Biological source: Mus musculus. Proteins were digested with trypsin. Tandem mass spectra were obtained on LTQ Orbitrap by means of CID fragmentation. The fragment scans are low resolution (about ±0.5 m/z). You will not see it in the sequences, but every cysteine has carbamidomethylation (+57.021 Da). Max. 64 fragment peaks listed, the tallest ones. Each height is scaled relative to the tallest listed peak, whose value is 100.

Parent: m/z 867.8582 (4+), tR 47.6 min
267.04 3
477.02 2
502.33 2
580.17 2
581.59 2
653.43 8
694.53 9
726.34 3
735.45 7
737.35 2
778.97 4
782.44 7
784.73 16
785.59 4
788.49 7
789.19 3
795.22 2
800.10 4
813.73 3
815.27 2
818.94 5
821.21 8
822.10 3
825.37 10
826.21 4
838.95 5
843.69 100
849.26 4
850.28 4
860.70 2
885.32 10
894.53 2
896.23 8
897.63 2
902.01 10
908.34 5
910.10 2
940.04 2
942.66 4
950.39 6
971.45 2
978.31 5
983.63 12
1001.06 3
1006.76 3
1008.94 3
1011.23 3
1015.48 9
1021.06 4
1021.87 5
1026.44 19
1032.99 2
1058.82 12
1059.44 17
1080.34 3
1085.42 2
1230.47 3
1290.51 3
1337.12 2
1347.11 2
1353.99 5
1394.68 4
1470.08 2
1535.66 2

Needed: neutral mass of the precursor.
By the relation M = (m/z − 1.00728) × 4, M is 3467.404 Da.

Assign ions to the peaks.
y6 726.34, y12 2+ 735.45, y13 2+ 784.73, y15 2+ 885.32, y17 2+ 1006.76, y20 2+ 1230.47, y26 3+ 1058.82, b7 896.23, b10 1290.51, y18-H3PO4 3+ 694.53, y26-H3PO4 3+ 1026.44, b15-H3PO4 2+ 902.01, a2 267.04, parent-H3PO4 4+ 843.69

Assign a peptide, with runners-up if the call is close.
MYLEDDELS[+79.9663]NS[+79.9663]NEAEVEEAEEREHLLSK - fairly confident, 95%